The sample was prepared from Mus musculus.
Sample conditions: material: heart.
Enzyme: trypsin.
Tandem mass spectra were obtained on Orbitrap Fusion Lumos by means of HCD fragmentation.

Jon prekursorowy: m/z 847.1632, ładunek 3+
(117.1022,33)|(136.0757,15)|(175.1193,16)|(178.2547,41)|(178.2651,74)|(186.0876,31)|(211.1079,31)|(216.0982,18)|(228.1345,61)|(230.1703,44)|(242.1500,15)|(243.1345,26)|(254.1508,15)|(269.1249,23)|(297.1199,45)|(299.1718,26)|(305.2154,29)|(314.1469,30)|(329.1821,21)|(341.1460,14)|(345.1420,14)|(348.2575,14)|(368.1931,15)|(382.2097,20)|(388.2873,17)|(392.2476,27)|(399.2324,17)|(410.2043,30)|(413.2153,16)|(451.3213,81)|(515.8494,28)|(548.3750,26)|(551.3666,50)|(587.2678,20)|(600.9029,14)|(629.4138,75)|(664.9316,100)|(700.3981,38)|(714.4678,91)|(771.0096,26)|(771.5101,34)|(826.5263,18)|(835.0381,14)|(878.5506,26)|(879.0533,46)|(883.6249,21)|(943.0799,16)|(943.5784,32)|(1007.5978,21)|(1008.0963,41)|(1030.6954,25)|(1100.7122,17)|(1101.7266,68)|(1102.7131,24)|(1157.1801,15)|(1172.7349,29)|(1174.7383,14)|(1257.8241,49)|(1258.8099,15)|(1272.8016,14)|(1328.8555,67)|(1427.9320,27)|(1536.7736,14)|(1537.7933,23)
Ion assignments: int QG (186.0876); b2-NH3 (211.1079); int SQ (216.0982); b2 (228.1345); int QL (242.1500); int LE (243.1345); int GGAL (299.1718); cleaved tag (305.2154); int QGGA (314.1469); int SQL (329.1821); int ESQ (345.1420); b5 (413.2153); y1 (451.3213); y3^2 (515.8494); y4^2 (551.3666); y5^2 (600.9029); y6^2 (629.4138); y7^2 (664.9316); y8^2 (714.4678); y9^2 (771.0096); y9^2 13C (771.5101); y10-NH3^2 (826.5263); y10^2 (835.0381); y11^2 (878.5506); y11^2 13C (879.0533); y2 (883.6249); y12^2 (943.0799); y12^2 13C (943.5784); y13^2 (1007.5978); y13^2 13C (1008.0963); y3 (1030.6954); y4 (1101.7266); y6 (1257.8241); y7 (1328.8555); y8 (1427.9320)
Candidates:
#1 VQGGALEESQLVAGVAFK[TMTpro]K[TMTpro], probability 0.99
Modifications: a TMTpro tag on K18 and a TMTpro tag on K19; Monoisotopic mass: 2538.4667 Da; Source protein: T-complex protein 1 subunit eta (Cct7, P80313); Species: Mus musculus; Order not fixed by the main ion series: V1-Q2, G3-A5